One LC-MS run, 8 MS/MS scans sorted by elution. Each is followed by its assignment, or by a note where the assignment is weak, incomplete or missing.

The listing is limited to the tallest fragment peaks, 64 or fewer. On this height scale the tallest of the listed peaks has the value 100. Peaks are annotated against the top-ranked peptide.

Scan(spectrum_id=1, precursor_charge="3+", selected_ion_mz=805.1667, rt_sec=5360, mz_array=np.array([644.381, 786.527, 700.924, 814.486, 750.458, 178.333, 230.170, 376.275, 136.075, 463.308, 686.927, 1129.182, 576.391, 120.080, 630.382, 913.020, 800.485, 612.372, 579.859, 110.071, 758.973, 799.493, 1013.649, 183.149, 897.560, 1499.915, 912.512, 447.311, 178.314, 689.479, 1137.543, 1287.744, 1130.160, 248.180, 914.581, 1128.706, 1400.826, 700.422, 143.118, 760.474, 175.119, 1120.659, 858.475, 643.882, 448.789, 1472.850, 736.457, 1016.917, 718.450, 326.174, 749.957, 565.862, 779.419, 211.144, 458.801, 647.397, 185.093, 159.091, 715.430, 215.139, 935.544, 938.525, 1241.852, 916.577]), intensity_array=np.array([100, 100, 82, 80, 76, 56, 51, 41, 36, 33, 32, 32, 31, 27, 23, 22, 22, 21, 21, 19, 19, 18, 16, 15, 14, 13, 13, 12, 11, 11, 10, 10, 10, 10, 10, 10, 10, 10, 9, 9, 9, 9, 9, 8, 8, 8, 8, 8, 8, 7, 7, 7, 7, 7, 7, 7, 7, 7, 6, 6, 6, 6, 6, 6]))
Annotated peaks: y1 at 376.28, y2 at 463.31, y3 at 576.39, y4 at 689.48, y5 at 786.53, y6 at 914.58, y7 at 1013.65, b3 at 916.58, b3++ at 458.80, b5++ at 579.86, b6 at 1287.74, b6++ at 644.38, b7 at 1400.83, b7++ at 700.92, b8 at 1499.92, b8++ at 750.46, b9++ at 814.49, y6-NH3 at 897.56, y6-H2O++ at 448.79, p-NH3+++ at 799.49, internal PI-CO at 183.15, internal PI at 211.14, cleaved tag at 230.17
Rank 1: [TMT6plex]-K[Lactyl]K[TMT6plex]ELEEIVQPIISK[TMT6plex]
Match confidence: 0.75

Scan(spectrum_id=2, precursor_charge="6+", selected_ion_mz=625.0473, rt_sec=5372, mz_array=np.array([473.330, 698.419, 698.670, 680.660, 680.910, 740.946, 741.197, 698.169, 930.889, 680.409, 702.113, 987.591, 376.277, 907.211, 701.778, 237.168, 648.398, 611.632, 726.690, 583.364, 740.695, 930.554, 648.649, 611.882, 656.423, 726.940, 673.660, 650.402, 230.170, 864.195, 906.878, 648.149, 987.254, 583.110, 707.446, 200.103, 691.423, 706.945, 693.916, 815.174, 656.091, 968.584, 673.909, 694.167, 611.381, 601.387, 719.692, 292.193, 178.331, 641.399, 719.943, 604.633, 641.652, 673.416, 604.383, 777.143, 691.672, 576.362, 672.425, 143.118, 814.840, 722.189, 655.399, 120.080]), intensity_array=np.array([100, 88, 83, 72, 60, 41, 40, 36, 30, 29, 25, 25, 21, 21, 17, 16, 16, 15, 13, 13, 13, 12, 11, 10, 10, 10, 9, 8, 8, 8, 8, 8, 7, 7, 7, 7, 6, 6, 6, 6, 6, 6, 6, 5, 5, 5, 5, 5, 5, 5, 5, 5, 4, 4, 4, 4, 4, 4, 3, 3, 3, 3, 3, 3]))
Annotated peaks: y1 at 376.28, y2 at 473.33, y2++ at 237.17, y3 at 601.39, y4 at 672.43, b7++ at 650.40, b8++ at 706.95, b11+++ at 656.09, b12+++ at 701.78, b14+++ at 777.14, b15+++ at 814.84, b17+++ at 906.88, b18+++ at 930.55, b20+++ at 987.25, y4-NH3 at 655.40, b7-H2O++ at 641.40, imm(F) at 120.08, cleaved tag at 230.17, b11+++ iso1 at 656.42, b12+++ iso1 at 702.11, b8++ iso1 at 707.45, b15+++ iso1 at 815.17, b17+++ iso1 at 907.21, b18+++ iso1 at 930.89, b20+++ iso1 at 987.59
Rank 1: [TMT6plex]-EIK[TMT6plex]EVIELPVK[TMT6plex]HPELFEALGIAQPK[TMT6plex] selected as M+1
Match confidence: 0.99
Calculated monoisotopic mass: 3743.2412 Da
Matched intensity: 35%
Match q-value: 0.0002

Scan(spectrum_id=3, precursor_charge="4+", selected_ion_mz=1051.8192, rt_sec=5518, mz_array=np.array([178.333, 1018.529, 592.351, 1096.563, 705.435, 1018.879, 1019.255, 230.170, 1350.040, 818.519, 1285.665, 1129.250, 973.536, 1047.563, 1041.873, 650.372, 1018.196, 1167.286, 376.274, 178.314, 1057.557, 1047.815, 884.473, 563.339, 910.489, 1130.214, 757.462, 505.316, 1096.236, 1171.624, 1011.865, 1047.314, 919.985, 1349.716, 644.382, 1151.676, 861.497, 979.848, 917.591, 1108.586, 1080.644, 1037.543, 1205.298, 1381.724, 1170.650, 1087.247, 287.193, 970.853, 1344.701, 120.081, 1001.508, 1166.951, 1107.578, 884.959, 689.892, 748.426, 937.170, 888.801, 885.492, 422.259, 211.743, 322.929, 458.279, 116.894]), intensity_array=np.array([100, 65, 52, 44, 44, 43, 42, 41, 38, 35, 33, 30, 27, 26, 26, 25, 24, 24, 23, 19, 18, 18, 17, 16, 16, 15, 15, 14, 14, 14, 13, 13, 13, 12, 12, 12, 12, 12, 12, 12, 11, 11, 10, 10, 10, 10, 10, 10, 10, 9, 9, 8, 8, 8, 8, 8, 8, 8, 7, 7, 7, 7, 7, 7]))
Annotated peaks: y1 at 376.27, y2 at 505.32, y3 at 592.35, y4 at 705.44, y5 at 818.52, y6 at 917.59, y7 at 1080.64, y8 at 1151.68, y19+++ at 973.54, y20+++ at 1011.87, b1 at 287.19, b3 at 563.34, b4 at 650.37, b6 at 910.49, b7 at 1057.56, b8 at 1170.65, b9 at 1285.67, b18+++ at 937.17, b19+++ at 979.85, b20+++ at 1018.20, b21+++ at 1041.87, b22+++ at 1096.24, b23+++ at 1129.25, b24+++ at 1166.95, a2 at 422.26, p-NH3++++ at 1047.31, imm(F) at 120.08, cleaved tag at 230.17, b20+++ iso1 at 1018.53, p-NH3++++ iso1 at 1047.56, p-NH3++++ iso2 at 1047.82, b22+++ iso1 at 1096.56, b24+++ iso1 at 1167.29
Rank 1: [TMT6plex]-GYISPYFIN[Deamidated]TSK[TMT6plex]GQK[TMT6plex]C[Carbamidomethyl]EFQDAYVLLSEK[TMT6plex] selected as M+1
Match confidence: 0.80

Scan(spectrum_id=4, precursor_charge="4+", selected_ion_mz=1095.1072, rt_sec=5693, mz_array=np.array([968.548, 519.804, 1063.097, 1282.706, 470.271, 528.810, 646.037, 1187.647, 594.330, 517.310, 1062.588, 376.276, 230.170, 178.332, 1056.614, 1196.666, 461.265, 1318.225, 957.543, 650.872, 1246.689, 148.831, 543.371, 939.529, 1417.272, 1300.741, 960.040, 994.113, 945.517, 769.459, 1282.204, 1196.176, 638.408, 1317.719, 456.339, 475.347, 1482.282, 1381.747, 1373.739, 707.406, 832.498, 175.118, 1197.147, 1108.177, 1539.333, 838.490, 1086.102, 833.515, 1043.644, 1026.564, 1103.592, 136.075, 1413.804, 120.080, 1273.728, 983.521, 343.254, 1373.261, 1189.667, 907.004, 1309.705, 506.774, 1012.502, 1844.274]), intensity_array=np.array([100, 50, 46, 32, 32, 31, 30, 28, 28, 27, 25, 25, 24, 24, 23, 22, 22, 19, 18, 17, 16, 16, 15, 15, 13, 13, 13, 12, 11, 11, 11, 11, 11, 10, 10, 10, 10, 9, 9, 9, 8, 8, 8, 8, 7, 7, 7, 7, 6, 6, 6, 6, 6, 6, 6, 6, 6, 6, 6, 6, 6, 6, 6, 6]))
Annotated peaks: y1 at 175.12, y5 at 517.31, y15++ at 968.55, y15+++ at 646.04, y20++ at 1196.18, y21++ at 1246.69, y22++ at 1282.20, y23++ at 1317.72, y24++ at 1381.75, y25++ at 1417.27, b1 at 343.25, b2 at 456.34, b3 at 543.37, b5 at 769.46, b7 at 957.54, b8 at 1056.61, b9 at 1187.65, b10 at 1300.74, b11 at 1413.80, y11-H2O++ at 707.41, y15-NH3++ at 960.04, y24-NH3++ at 1373.26, b6-H2O at 838.49, b7-H2O at 939.53, b10-H2O at 1282.71, cleaved tag at 230.17, y23++ iso1 at 1318.23
Rank 1: [TMT6plex]-LISPESTVMLLEAQAATGGIIDPHRNEK[TMT6plex]LTVDSAIAR selected as M+2
Match confidence: 0.99
Calculated monoisotopic mass: 4374.3987 Da
Matched intensity: 49%
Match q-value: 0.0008

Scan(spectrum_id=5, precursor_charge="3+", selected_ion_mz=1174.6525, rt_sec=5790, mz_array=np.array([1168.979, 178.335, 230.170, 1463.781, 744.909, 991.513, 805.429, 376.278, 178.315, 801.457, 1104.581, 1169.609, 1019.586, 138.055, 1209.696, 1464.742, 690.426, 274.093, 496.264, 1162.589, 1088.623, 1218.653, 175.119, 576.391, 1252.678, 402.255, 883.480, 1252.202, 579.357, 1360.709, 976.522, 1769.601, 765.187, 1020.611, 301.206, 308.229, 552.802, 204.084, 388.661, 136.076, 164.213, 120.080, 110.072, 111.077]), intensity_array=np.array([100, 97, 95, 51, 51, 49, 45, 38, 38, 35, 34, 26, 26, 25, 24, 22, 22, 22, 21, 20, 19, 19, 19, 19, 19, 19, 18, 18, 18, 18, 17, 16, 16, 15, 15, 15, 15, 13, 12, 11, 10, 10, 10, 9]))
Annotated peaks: y1 at 376.28, y3 at 576.39, y4 at 690.43, y7 at 1019.59, b1 at 301.21, b2 at 402.26, b6 at 805.43, b7 at 991.51, b8 at 1104.58, b22-NH3++ at 1464.74, cleaved tag at 230.17
Rank 1: [TMT6plex]-ATTSTNWILESQNINELK[TMT6plex]SEINSLK[TMT6plex] selected as M+1
Match confidence: 0.80

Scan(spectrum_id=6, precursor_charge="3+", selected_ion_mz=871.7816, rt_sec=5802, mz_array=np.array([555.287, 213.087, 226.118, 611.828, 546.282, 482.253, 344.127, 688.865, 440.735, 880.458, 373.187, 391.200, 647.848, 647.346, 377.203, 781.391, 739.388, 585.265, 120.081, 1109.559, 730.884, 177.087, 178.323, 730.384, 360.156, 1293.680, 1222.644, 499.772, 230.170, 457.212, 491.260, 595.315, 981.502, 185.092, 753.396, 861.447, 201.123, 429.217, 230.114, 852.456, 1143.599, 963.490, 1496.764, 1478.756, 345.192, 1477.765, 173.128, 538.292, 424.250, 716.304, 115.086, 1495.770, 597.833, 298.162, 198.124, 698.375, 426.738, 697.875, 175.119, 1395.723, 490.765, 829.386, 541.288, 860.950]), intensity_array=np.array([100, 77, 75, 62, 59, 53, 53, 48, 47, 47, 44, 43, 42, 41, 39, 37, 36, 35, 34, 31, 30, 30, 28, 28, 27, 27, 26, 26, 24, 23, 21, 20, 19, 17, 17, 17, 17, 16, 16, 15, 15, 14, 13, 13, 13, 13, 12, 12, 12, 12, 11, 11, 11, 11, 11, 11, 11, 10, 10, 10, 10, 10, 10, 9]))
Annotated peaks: y2 at 177.09, b2 at 424.25, b3 at 538.29, b4 at 595.32, b4++ at 298.16, b5 at 781.39, b5++ at 391.20, b6 at 880.46, b6++ at 440.74, b7 at 981.50, b7++ at 491.26, b8 at 1109.56, b8++ at 555.29, b9 at 1222.64, b9++ at 611.83, b10 at 1293.68, b10++ at 647.35, b11++ at 697.88, b12 at 1495.77, b14++ at 860.95, b7-H2O at 963.49, b7-H2O++ at 482.25, b8-H2O++ at 546.28, b11-H2O++ at 688.87, b12-H2O at 1477.77, b12-NH3 at 1478.76, b12-H2O++ at 739.39, a5 at 753.40, internal VT-CO at 173.13, internal PD-CO at 185.09, internal PQ-CO at 198.12, internal VT at 201.12, internal PD at 213.09, internal PQ at 226.12, internal TQ at 230.11, internal PDM at 344.13, internal FPD at 360.16, internal PQF at 373.19, internal PDMI at 457.21, internal PQFPD at 585.27, internal PQFPDM at 716.30, imm(F) at 120.08, cleaved tag at 230.17, b10++ iso1 at 647.85, b11++ iso1 at 698.38, b14++ iso1 at 861.45, b12 iso1 at 1496.76
Rank 1: [TMT6plex]-GHNGWVTQIATTPQFPDMILSA
Match confidence: 0.99
Calculated monoisotopic mass: 2612.3260 Da
Matched intensity: 83%
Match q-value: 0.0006
Peptide ends: one end was not made by the enzyme

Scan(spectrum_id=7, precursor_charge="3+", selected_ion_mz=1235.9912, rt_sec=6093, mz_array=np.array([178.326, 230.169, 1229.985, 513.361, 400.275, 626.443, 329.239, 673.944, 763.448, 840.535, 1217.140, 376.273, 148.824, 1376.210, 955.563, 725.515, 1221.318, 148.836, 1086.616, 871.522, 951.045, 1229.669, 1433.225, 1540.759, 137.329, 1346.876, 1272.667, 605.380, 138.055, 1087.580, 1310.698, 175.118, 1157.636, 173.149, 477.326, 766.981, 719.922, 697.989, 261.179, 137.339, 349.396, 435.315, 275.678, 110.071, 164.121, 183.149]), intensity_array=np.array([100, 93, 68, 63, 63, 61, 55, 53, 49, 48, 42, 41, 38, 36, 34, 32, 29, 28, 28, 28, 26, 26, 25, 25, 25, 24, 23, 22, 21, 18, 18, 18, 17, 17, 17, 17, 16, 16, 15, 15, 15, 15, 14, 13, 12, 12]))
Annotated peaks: y1 at 376.27, y2 at 477.33, y4 at 605.38, y6 at 763.45, y9 at 1346.88, y9++ at 673.94, y11++ at 766.98, y14++ at 951.05, y19++ at 1217.14, y23++ at 1433.23, b1 at 329.24, b2 at 400.28, b3 at 513.36, b4 at 626.44, b5 at 725.52, b6 at 840.54, b7 at 955.56, b8 at 1086.62, b9 at 1157.64, b10 at 1272.67, p-H2O+++ at 1229.67, p-NH3+++ at 1229.99, imm(H) at 110.07, cleaved tag at 230.17
Rank 1: [TMT6plex]-VAILVDDMADTC[Carbamidomethyl]GTIC[Carbamidomethyl]HAADK[TMT6plex]LLSAGATK[TMT6plex] selected as M+1
Match confidence: 0.99
Calculated monoisotopic mass: 3703.9556 Da
Matched intensity: 64%
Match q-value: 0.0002

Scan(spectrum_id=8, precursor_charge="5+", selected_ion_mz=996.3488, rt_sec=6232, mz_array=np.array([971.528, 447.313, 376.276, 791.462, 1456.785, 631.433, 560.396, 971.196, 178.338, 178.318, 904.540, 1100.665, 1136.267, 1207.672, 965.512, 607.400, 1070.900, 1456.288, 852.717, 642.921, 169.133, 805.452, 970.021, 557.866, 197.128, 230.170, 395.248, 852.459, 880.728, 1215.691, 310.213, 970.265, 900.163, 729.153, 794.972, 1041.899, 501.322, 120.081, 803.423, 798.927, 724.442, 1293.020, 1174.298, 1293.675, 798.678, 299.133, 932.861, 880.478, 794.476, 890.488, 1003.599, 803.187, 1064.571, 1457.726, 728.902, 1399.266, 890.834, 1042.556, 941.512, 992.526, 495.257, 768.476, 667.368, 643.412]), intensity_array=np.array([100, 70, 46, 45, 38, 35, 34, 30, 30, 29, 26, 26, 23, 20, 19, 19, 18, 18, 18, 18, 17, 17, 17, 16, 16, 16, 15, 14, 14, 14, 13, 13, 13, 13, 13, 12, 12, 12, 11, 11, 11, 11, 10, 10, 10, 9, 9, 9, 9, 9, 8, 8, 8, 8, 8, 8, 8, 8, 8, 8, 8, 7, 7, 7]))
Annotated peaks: y1 at 376.28, y2 at 447.31, y3 at 560.40, y4 at 631.43, y5 at 791.46, y6 at 904.54, y8 at 1100.67, y9 at 1215.69, b3++ at 395.25, b5++ at 501.32, b6++ at 557.87, b7++ at 607.40, b8++ at 642.92, b9++ at 724.44, b18++ at 1207.67, b18+++ at 805.45, b21+++ at 932.86, b22++ at 1456.29, b22+++ at 971.20, b11-H2O++ at 794.48, b11-NH3++ at 794.97, internal PV-CO at 169.13, internal PV at 197.13, internal PNS at 299.13, internal PVL at 310.21, internal PNSPV at 495.26, internal PVLLED at 667.37, cleaved tag at 230.17, b22+++ iso1 at 971.53, b22++ iso1 at 1456.79
Rank 1: [TMT6plex]-SK[TMT6plex]DIVLVAYSALGSHREEPWVDPNSPVLLEDPVLC[Carbamidomethyl]ALAK[TMT6plex] selected as M+2
Match confidence: 0.80
Other candidates: [TMT6plex]-SK[TMT6plex]DIVLVAYSALGSHREEPWVDPN[Deamidated]SPVLLEDPVLC[Carbamidomethyl]ALAK[TMT6plex] selected as M+1 (prob. 0.10)
The extra dalton could be deamidation or an isotope peak.

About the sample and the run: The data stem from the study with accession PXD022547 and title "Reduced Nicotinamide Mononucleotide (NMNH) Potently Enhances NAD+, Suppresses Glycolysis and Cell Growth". The analysed material came from Homo sapiens. Sample details: material: cultured cells. Proteins were proteolysed with trypsin. Acquired on Orbitrap Fusion Lumos with HCD.